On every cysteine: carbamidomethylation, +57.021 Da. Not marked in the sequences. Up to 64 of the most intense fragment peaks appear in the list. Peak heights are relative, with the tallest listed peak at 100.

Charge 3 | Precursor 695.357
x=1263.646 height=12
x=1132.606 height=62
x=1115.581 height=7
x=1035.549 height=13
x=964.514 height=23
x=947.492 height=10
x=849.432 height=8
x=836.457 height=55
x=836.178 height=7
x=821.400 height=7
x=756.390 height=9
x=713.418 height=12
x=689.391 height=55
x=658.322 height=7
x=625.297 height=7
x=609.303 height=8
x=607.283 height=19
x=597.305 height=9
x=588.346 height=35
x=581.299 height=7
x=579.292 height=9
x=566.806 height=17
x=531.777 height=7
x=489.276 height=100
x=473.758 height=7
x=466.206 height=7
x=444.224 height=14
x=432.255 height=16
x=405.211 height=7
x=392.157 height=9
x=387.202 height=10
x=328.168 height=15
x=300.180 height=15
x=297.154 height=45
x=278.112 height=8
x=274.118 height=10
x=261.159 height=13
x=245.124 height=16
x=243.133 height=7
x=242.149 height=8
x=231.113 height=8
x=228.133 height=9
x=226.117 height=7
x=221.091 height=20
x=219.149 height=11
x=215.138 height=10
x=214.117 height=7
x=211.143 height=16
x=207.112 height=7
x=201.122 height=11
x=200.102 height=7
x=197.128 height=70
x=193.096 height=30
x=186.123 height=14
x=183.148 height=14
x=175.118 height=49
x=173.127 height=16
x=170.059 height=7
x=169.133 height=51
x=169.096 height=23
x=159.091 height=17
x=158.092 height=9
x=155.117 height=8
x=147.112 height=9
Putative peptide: GYGSFLPVMPAQFTVGGLSR
Estimated confidence: confident, 99%
Other possibilities: n/a
Modifications: none
Elemental formula: C96H146N24O26S
Calculated monoisotopic mass: 2083.0561 Da
Source protein: phenylalanine--tRNA ligase (pheT, A0A0K2G731)
Measured neutral mass: 2083.049 Da
Fragment annotation:
158.092,y1-NH3
169.096,int PA
169.133,int PV-CO
173.127,int TV-CO
175.118,y1
183.148,int LP-CO
193.096,a2
197.128,int PV
200.102,int AQ
201.122,int TV
211.143,int LP
214.117,int VGG
221.091,b2
228.133,int GGL
231.113,int VM
245.124,y2-NH3
261.159,int FL
278.112,b3
297.154,int PAQ
328.168,int PVM
405.211,int GSFL
432.255,y4
444.224,int PAQF
473.758,y9-H2O 2+
489.276,y5
566.806,y11 2+
588.346,y6
607.283,b6-H2O
625.297,b6
689.391,y7
836.457,y8
947.492,y9-NH3
964.514,y9
1035.549,y10
1115.581,y11-NH3
1132.606,y11
1263.646,y12

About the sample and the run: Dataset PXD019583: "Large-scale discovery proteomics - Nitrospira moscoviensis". Derived from Nitrospira moscoviensis. Conditions of this sample: run type: fraction series; strain: M-1; genome: NZ_CP011801.1; material: cells; medium: NOB mineral salts medium with nitrite; setting: membrane bioreactor, steady state; extract: soluble protein fraction, high pH reversed-phase fractionated; fraction: high pH fraction 8. Peptides were generated by digestion with trypsin. What were the spectra measured on? Q Exactive.